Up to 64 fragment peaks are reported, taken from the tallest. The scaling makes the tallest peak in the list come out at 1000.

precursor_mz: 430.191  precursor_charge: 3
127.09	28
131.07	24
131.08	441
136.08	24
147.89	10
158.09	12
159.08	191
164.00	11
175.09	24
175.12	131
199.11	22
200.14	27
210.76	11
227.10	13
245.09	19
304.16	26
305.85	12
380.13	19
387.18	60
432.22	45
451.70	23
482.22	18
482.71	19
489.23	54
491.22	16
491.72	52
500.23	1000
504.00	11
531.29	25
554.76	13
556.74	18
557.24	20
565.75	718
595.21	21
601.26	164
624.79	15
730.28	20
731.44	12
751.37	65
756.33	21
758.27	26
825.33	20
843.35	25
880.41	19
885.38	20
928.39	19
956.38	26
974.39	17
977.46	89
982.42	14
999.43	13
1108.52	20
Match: SAMPEGYVQER plus a sodium ion in place of a proton (+21.982 Da), site not determined, fairly confident
Source protein: Green fluorescent protein (GFP, P42212); Residues: 86-96; Measured neutral mass: 1287.551 Da
Interpreted peaks:
127.09	28 unassigned
131.07	24 unassigned
131.08	441 a2
136.08	24 Y immonium
147.89	10 unassigned
158.09	12 y1-NH3
159.08	191 b2
164.00	11 unassigned
175.09	24 unassigned
175.12	131 y1
199.11	22 unassigned
200.14	27 unassigned
210.76	11 unassigned
227.10	13 unassigned
245.09	19 unassigned
304.16	26 y2
305.85	12 unassigned
380.13	19 int MPE[Cation:Na]
387.18	60 unassigned
432.22	45 y3
451.70	23 y7++
482.22	18 unassigned
482.71	19 unassigned
489.23	54 unassigned
491.22	16 y8-H2O++
491.72	52 y8-NH3++
500.23	1000 y8++
504.00	11 unassigned
531.29	25 y4
554.76	13 unassigned
556.74	18 y9-H2O++
557.24	20 y9-NH3++
565.75	718 y9++
595.21	21 b6
601.26	164 y10++
624.79	15 unassigned
730.28	20 a7
731.44	12 unassigned
751.37	65 y6
756.33	21 unassigned
758.27	26 b7
825.33	20 unassigned
843.35	25 unassigned
880.41	19 unassigned
885.38	20 y7-NH3
928.39	19 unassigned
956.38	26 unassigned
974.39	17 unassigned
977.46	89 unassigned
982.42	14 y8-NH3
999.43	13 y8
1108.52	20 unassigned

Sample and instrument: Species: Caenorhabditis elegans. Experimental condition: material: embryos; treatment: heat stress (26 °C); extract: GFP-Trap immunoprecipitation. Protease: trypsin. The spectra come from Orbitrap Exploris 480, and fragmentation was by HCD.